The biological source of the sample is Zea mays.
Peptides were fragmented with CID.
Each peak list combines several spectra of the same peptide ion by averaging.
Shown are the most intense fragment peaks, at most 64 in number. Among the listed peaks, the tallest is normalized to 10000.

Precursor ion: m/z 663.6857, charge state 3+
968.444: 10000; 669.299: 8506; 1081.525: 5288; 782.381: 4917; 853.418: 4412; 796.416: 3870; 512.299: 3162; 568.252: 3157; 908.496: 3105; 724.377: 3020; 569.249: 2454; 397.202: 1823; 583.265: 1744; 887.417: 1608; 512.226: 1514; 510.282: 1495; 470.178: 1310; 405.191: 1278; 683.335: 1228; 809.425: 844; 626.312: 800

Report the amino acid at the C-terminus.
Lysine, i.e. K.

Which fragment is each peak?
y8 968.444, y5 669.299, y9 1081.525, y6 782.381, y7 853.418, b5 512.299, y4 568.252, b9 908.496, b7 724.377, y4 isotope 569.249, internal-PDAI 397.202, internal-PDAIL 510.282, y3 405.191

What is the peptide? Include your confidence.
LIVADPDAILDALTYEEK [near certain]

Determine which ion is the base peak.
The peak at m/z 968.444 is assigned to y8, which represents the last 8 residues (DALTYEEK), charge 1+.